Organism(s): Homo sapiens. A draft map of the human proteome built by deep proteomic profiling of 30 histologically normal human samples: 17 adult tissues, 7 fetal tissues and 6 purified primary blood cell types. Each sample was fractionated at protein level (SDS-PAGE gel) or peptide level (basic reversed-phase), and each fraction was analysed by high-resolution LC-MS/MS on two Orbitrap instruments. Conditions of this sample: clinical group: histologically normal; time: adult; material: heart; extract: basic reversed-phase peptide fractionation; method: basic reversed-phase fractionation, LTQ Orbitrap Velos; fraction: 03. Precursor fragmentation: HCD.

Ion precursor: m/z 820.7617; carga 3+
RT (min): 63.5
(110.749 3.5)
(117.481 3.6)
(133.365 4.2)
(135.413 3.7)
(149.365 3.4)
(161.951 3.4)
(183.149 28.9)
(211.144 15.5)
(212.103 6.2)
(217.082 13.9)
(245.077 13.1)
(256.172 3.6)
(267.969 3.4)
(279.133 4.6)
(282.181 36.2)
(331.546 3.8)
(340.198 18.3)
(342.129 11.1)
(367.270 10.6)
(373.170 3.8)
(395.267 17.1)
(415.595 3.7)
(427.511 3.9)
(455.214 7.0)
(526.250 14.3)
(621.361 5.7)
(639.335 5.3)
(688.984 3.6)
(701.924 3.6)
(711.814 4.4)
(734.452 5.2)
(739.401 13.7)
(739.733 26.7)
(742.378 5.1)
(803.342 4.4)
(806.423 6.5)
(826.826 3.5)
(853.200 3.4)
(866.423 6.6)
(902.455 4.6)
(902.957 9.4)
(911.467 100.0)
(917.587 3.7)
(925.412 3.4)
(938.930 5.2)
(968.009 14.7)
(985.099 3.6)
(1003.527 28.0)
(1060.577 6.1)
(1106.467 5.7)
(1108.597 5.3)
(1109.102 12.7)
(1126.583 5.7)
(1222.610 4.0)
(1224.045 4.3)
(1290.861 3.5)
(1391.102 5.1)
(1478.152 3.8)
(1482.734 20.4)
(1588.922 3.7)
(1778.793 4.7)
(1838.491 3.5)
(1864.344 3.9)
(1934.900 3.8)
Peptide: DEPIAIPNKPYTEEELVEFVK (confidence 90%)
Calculated mass: 2459.2472 Da
Cleavages seen: 8 of 20
Source protein: Calsequestrin-2 (CASQ2, O14958)
Precursor neutral mass: 2459.263 Da
Peak annotations:
(110.749 3.5) "?"
(117.481 3.6) "?"
(133.365 4.2) "?"
(135.413 3.7) "?"
(149.365 3.4) "?"
(161.951 3.4) "?"
(183.149 28.9) "internal PI-28"
(211.144 15.5) "internal PI"
(212.103 6.2) "internal PN"
(217.082 13.9) "a2"
(245.077 13.1) "b2"
(256.172 3.6) "?"
(267.969 3.4) "?"
(279.133 4.6) "?"
(282.181 36.2) "internal PIA"
(331.546 3.8) "?"
(340.198 18.3) "internal PNK"
(342.129 11.1) "b3"
(367.270 10.6) "?"
(373.170 3.8) "?"
(395.267 17.1) "internal PIAI"
(415.595 3.7) "?"
(427.511 3.9) "?"
(455.214 7.0) "b4"
(526.250 14.3) "b5"
(621.361 5.7) "y5"
(639.335 5.3) "b6"
(688.984 3.6) "?"
(701.924 3.6) "?"
(711.814 4.4) "?"
(734.452 5.2) "?"
(739.401 13.7) "y19^3+"
(739.733 26.7) "y19^3+ isotope"
(742.378 5.1) "?"
(803.342 4.4) "?"
(806.423 6.5) "?"
(826.826 3.5) "?"
(853.200 3.4) "?"
(866.423 6.6) "?"
(902.455 4.6) "y15-18^2+"
(902.957 9.4) "y15-17^2+"
(911.467 100.0) "y15^2+"
(917.587 3.7) "?"
(925.412 3.4) "?"
(938.930 5.2) "?"
(968.009 14.7) "y16^2+"
(985.099 3.6) "?"
(1003.527 28.0) "y17^2+"
(1060.577 6.1) "?"
(1106.467 5.7) "?"
(1108.597 5.3) "y19^2+"
(1109.102 12.7) "y19^2+ isotope"
(1126.583 5.7) "?"
(1222.610 4.0) "y10"
(1224.045 4.3) "?"
(1290.861 3.5) "?"
(1391.102 5.1) "?"
(1478.152 3.8) "?"
(1482.734 20.4) "y12"
(1588.922 3.7) "?"
(1778.793 4.7) "?"
(1838.491 3.5) "?"
(1864.344 3.9) "?"
(1934.900 3.8) "?"